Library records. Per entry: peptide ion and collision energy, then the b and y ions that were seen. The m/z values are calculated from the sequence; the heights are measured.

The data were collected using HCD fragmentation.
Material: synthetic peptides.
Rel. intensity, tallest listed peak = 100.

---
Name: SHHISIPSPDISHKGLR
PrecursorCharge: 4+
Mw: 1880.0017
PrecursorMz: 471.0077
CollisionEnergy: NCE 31
data:
  175.119: 15  # y1
  204.131: 2  # y5^3
  225.098: 5  # b2
  238.124: 2  # b4^2
  258.142: 2  # b7^3
  281.640: 15  # b5^2
  288.203: 2  # y2
  305.693: 2  # y5^2
  338.182: 8  # b6^2
  341.530: 5  # y9^3
  345.224: 10  # y3
  349.209: 4  # y6^2
  362.157: 19  # b3
  402.891: 17  # y11^3
  405.751: 15  # y7^2
  430.225: 2  # b8^2
  463.264: 9  # y8^2
  473.319: 8  # y4
  475.241: 14  # b4
  511.791: 100  # y9^2
  536.265: 3  # b10^2
  555.307: 34  # y10^2
  562.273: 28  # b5
  592.807: 3  # b11^2
  603.833: 27  # y11^2
  610.378: 6  # y5
  675.357: 6  # b6
  697.410: 17  # y6
  704.852: 1  # b13^2
  772.410: 2  # b7
  810.494: 7  # y7
  925.521: 5  # y8
  1022.574: 9  # y9
  1109.606: 2  # y10

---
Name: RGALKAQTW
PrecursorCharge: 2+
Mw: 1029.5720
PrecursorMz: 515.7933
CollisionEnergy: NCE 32
data:
  205.097: 50  # y1
  214.130: 1  # b2
  263.677: 1  # b5^2
  285.167: 6  # b3
  299.195: 8  # b6^2
  306.145: 100  # y2
  363.224: 18  # b7^2
  398.251: 60  # b4
  413.748: 53  # b8^2
  434.203: 3  # y3
  505.241: 1  # y4
  526.346: 52  # b5
  597.383: 35  # b6
  633.336: 4  # y5
  725.442: 65  # b7
  826.489: 7  # b8
  874.478: 2  # y8

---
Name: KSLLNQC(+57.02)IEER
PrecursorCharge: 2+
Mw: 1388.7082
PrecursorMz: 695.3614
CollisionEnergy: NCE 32
data:
  175.119: 38  # y1
  216.134: 66  # b2
  304.162: 19  # y2
  329.218: 6  # b3
  433.204: 16  # y3
  442.302: 8  # b4
  546.288: 7  # y4
  631.314: 27  # y10^2
  706.319: 35  # y5
  834.377: 31  # y6
  948.420: 100  # y7
  1061.504: 46  # y8
  1086.561: 4  # b9
  1174.589: 33  # y9
  1261.620: 60  # y10

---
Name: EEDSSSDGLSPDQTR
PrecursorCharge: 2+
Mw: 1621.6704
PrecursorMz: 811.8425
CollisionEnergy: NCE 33
data:
  175.119: 18  # y1
  259.092: 9  # b2
  276.167: 5  # y2
  374.119: 6  # b3
  404.225: 20  # y3
  616.305: 80  # y5
  703.337: 100  # y6
  816.421: 14  # y7
  873.442: 44  # y8
  988.469: 30  # y9
  1075.501: 32  # y10
  1162.533: 19  # y11
  1249.566: 13  # y12
  1364.592: 12  # y13

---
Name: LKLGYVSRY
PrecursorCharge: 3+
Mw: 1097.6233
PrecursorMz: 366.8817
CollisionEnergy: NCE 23
data:
  182.081: 1  # y1
  213.111: 2  # y3^2
  242.186: 3  # b2
  262.645: 7  # y4^2
  288.181: 2  # b5^2
  337.715: 1  # b6^2
  338.182: 3  # y2
  344.177: 1  # y5^2
  355.270: 1  # b3
  412.292: 1  # b4
  425.214: 100  # y3
  429.229: 2  # y7^2
  459.282: 1  # b8^2
  493.277: 42  # y8^2
  524.283: 30  # y4
  575.355: 19  # b5
  674.424: 1  # b6
  687.346: 2  # y5
  744.367: 6  # y6
  857.452: 2  # y7

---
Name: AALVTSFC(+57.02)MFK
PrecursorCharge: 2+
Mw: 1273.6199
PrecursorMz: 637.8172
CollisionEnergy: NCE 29
data:
  143.081: 10  # b2
  147.113: 5  # y1
  256.166: 56  # b3
  294.181: 7  # y2
  355.234: 7  # b4
  425.222: 6  # y3
  456.282: 2  # b5
  460.704: 1  # y7^2
  566.780: 1  # y9^2
  585.252: 7  # y4
  732.321: 10  # y5
  819.353: 26  # y6
  920.400: 100  # y7
  1019.469: 36  # y8
  1132.553: 8  # y9

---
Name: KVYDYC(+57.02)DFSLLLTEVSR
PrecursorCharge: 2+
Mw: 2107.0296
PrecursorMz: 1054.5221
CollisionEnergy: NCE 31
data:
  175.119: 20  # y1
  228.171: 19  # b2
  262.151: 19  # y2
  361.219: 12  # y3
  391.234: 35  # b3
  490.262: 30  # y4
  506.261: 51  # b4
  591.310: 65  # y5
  669.324: 18  # b5
  704.394: 65  # y6
  817.478: 63  # y7
  930.562: 48  # y8
  944.382: 39  # b7
  1017.594: 65  # y9
  1091.450: 22  # b8
  1164.662: 72  # y10
  1279.689: 64  # y11
  1404.650: 18  # b11
  1439.720: 100  # y12
  1602.783: 85  # y13
  1717.810: 41  # y14
  1880.874: 35  # y15

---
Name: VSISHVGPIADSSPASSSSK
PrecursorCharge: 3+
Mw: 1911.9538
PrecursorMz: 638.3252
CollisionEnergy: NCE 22
data:
  147.113: 2  # y1
  187.108: 10  # b2
  300.192: 1  # b3
  321.177: 2  # y3
  332.169: 52  # y7^2
  375.685: 8  # y8^2
  389.216: 8  # b8^2
  408.209: 3  # y4
  419.201: 3  # y9^2
  445.758: 11  # b9^2
  476.715: 3  # y10^2
  481.277: 12  # b10^2
  495.241: 4  # y5
  512.233: 6  # y11^2
  538.790: 33  # b11^2
  566.278: 6  # y6
  582.306: 17  # b12^2
  623.351: 5  # b6
  625.822: 14  # b13^2
  663.331: 100  # y7
  680.373: 5  # b7
  695.346: 3  # y15^2
  750.363: 25  # y8
  763.876: 3  # y16^2
  807.392: 11  # y17^2
  837.395: 19  # y9
  863.934: 13  # y18^2
  890.509: 13  # b9
  907.450: 15  # y19^2
  952.422: 20  # y10
  961.547: 8  # b10
  1023.459: 13  # y11
  1076.573: 5  # b11
  1250.638: 8  # b13

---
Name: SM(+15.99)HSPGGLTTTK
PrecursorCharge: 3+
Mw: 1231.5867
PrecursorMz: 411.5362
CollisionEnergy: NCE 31
data:
  147.113: 55  # y1
  248.160: 52  # y2
  349.208: 27  # y3
  372.134: 13  # b3
  392.176: 30  # b8^2
  450.256: 100  # y4
  459.166: 38  # b4
  620.361: 26  # y6
  670.261: 20  # b7
  677.383: 36  # y7
  774.436: 12  # y8

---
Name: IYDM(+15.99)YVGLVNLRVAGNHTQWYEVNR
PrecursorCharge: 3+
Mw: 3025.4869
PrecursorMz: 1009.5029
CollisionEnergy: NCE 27
data:
  175.119: 14  # y1
  277.155: 21  # b2
  392.182: 38  # b3
  539.217: 21  # b4
  865.430: 16  # y14^2
  966.493: 12  # b17^2
  978.993: 29  # y16^2
  1028.527: 29  # y17^2
  1085.069: 20  # y18^2
  1095.522: 15  # y8
  1113.580: 100  # y19^2
  1163.114: 50  # y20^2
  1244.646: 52  # y21^2

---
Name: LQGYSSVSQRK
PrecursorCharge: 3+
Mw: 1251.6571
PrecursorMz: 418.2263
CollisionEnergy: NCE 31
data:
  147.113: 28  # y1
  242.150: 25  # b2
  259.656: 9  # y4^2
  303.214: 8  # y2
  309.190: 5  # y5^2
  352.706: 12  # y6^2
  396.222: 60  # y7^2
  431.272: 10  # y3
  477.754: 15  # y8^2
  506.265: 100  # y9^2
  518.305: 89  # y4
  570.294: 25  # y10^2
  617.373: 30  # y5
  704.405: 37  # y6
  791.437: 58  # y7
  954.500: 6  # y8

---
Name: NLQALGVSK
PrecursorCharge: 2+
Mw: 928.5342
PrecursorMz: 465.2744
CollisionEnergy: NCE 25
data:
  147.113: 2  # y1
  228.134: 34  # b2
  234.145: 12  # y2
  252.163: 1  # y5^2
  333.213: 2  # y3
  351.711: 5  # y7^2
  356.193: 15  # b3
  390.235: 16  # y4
  408.253: 12  # y8^2
  427.230: 5  # b4
  503.319: 15  # y5
  540.314: 1  # b5
  574.356: 58  # y6
  597.336: 1  # b6
  696.404: 1  # b7
  702.414: 100  # y7
  783.436: 1  # b8
  815.499: 3  # y8

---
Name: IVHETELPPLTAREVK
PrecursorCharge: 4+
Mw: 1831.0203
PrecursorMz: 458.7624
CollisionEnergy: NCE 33
data:
  147.113: 35  # y1
  213.160: 5  # b2
  240.134: 5  # b4^2
  246.181: 7  # y2
  337.538: 40  # y9^3
  350.219: 7  # b3
  355.179: 4  # b6^2
  408.751: 3  # y7^2
  457.277: 61  # y8^2
  460.248: 8  # b8^2
  479.261: 11  # b4
  505.803: 100  # y9^2
  540.630: 4  # y14^3
  580.309: 13  # b5
  703.410: 17  # y6
  709.352: 33  # b6
  816.494: 9  # y7
  822.436: 8  # b7
  913.547: 16  # y8